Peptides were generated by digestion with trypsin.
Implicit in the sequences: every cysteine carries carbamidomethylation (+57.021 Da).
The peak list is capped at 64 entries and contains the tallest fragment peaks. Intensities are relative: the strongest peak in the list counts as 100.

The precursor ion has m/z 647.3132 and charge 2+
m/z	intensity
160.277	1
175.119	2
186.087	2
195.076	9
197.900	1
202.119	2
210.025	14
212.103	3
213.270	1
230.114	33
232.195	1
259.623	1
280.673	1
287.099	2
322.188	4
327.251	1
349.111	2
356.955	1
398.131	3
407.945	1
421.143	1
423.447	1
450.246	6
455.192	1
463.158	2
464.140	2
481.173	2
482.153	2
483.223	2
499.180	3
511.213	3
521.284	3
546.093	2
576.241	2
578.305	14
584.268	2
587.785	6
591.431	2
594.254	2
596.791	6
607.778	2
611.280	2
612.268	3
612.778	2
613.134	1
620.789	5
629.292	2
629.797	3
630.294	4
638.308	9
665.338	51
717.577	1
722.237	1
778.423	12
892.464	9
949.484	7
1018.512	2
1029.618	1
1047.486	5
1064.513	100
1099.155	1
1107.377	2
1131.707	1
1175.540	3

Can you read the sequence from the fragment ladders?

The precursor m/z of 647.3132 at charge 2+ translates to a neutral mass of 1292.612 Da.

Start at 19.018 (water plus a proton) and follow the y series from the C-terminus:
y1 175.119: +156.101 = R
y2 322.188: +147.069 = F
y3 450.246: +128.058 = Q
y4 521.284: +71.038 = A
y5 578.305: +57.021 = G
y6 665.338: +87.033 = S
y7 778.423: +113.085 = L/I
y8 892.464: +114.041 = N
y9 949.484: +57.020 = G
y10 1064.513: +115.029 = perhaps D
MH+ minus the last y ion: 229.11 = a gap (could be Q + T, in either order)

b series, N-terminal end first, starting from the mass of a proton (1.007):
b2 230.114: +229.107 = a gap (could be Q + T, in either order)
b(n) 629.292: +399.178 = residues not identified by this step

What the steps support is (229.107 Da)(115.029 Da)GNLSGAQFR; they leave the rest open. L is written for L/I.

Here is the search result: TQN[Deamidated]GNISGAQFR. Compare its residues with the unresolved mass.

229.107 = TQ (calculated 229.106)
115.029 = N[Deamidated] (calculated 115.027)
Peptide mass: 1292.611 Da (calculated).

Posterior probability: 99%
Annotation: y10 1064.513 | y6 665.338 | b2 230.114 | y5 578.305 | y7 778.423 | y8 892.464 | parent-H2O 2+ 638.308 | y9 949.484 | y11-H2O 2+ 587.785 | y3 450.246 | y11 2+ 596.791 | y10-NH3 1047.486 | y2 322.188 | b2-H2O 212.103 | b5-NH3 499.180 | y11-NH3 1175.540 | y4 521.284 | b6-NH3 612.268 | a2 202.119 | b6-H2O 611.280 | int(N[Deamidated]GN) 287.099 | y1 175.119 | b6 629.292